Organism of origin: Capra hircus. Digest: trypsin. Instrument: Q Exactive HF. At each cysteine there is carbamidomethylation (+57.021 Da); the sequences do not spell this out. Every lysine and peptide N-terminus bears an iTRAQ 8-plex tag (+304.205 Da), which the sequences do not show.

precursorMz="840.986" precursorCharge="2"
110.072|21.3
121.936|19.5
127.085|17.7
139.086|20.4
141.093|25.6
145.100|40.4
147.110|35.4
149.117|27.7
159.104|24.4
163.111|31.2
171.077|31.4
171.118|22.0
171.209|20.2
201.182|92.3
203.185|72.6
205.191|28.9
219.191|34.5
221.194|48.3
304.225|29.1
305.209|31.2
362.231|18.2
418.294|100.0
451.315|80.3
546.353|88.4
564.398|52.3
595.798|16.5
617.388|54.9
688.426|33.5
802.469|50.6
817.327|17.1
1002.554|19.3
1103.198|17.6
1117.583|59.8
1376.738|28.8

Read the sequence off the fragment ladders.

In neutral form, the 2+ precursor at m/z 840.986 has a mass of 1679.957 Da.

We read the b series from the N-terminus, starting from a proton (1.007):
b1 418.294: +417.287 = L/I with the terminal +304.21
b2 546.353: +128.059 = Q
b3 617.388: +71.035 = A
b4 688.426: +71.038 = A
b5 802.469: +114.043 = N
b7 1002.554: +200.085 = a gap (could be A + E, in either order)
b8 1117.583: +115.029 = D
How far from the last b ion to MH+ minus water? 545.37 = a gap (could be K(+304.21) + L/I, in either order)

These steps get as far as LQAAN<200.085>D<545.37>, leaving the gaps open. Each L may be isoleucine.

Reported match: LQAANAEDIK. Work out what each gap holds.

Gap 200.085 -> AE (200.080)
Gap 545.37 -> IK[+304.2054] (545.384)
Whole peptide: calculated 1679.967 Da, measured 1679.957.

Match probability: 99%
Peak identities: tag ion (305.209), b1 (418.294), y1 (451.315), b2 (546.353), y2 (564.398), b3 (617.388), b4 (688.426), b5 (802.469), b7 (1002.554), b8 (1117.583)